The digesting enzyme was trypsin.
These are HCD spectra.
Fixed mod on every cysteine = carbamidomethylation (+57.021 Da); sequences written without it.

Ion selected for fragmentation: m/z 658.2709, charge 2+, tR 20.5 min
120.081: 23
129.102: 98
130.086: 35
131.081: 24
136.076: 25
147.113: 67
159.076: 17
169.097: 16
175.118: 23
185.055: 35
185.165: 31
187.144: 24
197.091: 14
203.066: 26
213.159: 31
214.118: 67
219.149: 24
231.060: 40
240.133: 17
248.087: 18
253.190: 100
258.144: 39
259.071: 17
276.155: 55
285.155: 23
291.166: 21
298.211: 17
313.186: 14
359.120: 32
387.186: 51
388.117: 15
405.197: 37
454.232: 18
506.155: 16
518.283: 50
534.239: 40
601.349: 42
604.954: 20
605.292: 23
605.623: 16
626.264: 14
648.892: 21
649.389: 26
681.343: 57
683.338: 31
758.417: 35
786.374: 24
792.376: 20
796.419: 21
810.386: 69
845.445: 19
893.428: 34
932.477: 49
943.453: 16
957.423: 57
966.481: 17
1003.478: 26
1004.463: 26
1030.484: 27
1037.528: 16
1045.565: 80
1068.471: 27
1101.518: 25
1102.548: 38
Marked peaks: 129.102 = y1-H2O | 130.086 = y1-NH3 | 136.076 = imm(Y) | 147.113 = y1 | 203.066 = a2 | 231.060 = b2 | 258.144 = y2-H2O | 276.155 = y2 | 359.120 = b3 | 387.186 = y3-H2O | 405.197 = y3 | 506.155 = b4 | 518.283 = y4 | 534.239 = y8-H2O++ | 681.343 = y5 | 792.376 = y6-H2O | 810.386 = y6 | 893.428 = y7-CH4SO | 957.423 = y7
Hits:
1. DDQM[Oxidation]EYLEEK (0.99)
Mods: oxidation on M4; Molecular formula: C54H82N12O24S; Matched intensity: 41%; Order taken from the database: none